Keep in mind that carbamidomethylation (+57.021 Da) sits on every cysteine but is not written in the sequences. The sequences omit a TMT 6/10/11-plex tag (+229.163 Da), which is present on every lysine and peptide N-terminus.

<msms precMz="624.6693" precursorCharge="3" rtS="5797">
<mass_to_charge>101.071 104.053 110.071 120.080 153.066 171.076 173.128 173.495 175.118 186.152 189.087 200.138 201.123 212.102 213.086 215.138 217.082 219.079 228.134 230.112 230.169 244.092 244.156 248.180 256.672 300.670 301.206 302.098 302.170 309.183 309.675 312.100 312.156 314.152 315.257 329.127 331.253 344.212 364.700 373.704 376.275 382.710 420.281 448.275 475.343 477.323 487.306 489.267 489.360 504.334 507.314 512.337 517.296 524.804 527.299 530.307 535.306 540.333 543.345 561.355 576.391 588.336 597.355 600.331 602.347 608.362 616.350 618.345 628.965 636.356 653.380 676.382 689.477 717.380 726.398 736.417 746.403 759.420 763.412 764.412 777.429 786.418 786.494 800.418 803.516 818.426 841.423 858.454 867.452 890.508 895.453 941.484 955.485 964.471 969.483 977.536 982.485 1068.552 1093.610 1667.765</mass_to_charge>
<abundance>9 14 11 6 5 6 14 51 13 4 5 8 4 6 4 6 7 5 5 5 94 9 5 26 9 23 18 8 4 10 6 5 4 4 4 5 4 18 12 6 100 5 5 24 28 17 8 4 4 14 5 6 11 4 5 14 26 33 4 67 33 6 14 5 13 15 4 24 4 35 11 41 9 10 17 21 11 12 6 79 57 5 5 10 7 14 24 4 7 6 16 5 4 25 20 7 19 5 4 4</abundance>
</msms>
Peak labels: 376.275 [y1 +K] | 504.334 [y2 +Q] | 561.355 [y3 +G] | 676.382 [y4 +D] | 777.429 [y5 +T] | 890.508 [y6 +I] | 977.536 [y7 +S] | 301.206 [b1 +A] | 448.275 [b2 +F] | 535.306 [b3 +S] | 636.356 [b4 +T] | 764.412 [b5 +Q] | 895.453 [b6 +M] | 982.485 [b7 +S] | 487.306 [y2-NH3] | 244.156 [y2-NH3^2] | 543.345 [y3-H2O] | 759.420 [y5-H2O] | 517.296 [b3-H2O] | 618.345 [b4-H2O] | 746.403 [b5-H2O] | 964.471 [b7-H2O] | 420.281 [a2] | 507.314 [a3] | 608.362 [a4] | 736.417 [a5] | 867.452 [a6] | 171.076 [ST-H2O internal] | 173.128 [SI-CO internal] | 189.087 [ST internal] | 201.123 [SI internal] | 212.102 [TQ-H2O internal] | 215.138 [IT internal] | 217.082 [TD internal] | 219.079 [MS internal] | 230.112 [TQ internal] | 302.170 [SIT internal] | 101.071 [immonium Q] | 104.053 [immonium M] | 120.080 [immonium F] | 230.169 [cleaved tag]
Best match: AFSTQMSITDGQK
Chance of being right: 99%
Not ruled out: -
Molecular formula: C75[13C]8H136N18[15N]2O26S
Theoretical neutral mass: 1870.9864 Da
Observed mass: 1870.986 Da
Likely also present: NPVGEDQVNLTVK, 3+, precursor 624.36. Ions: 475.343 [y2] | 540.333 [b3] | 576.391 [y3] | 597.355 [b4] | 689.477 [y4] | 726.398 [b5] | 803.516 [y5] | 841.423 [b6] | 969.483 [b7] | 1068.552 [b8]

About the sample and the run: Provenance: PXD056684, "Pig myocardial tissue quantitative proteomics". organism=Sus scrofa domesticus. Experimental condition: strain: Large White; material: myocardial tissue. The digest was prepared with trypsin. Note that the data were acquired on Orbitrap Fusion with HCD fragmentation.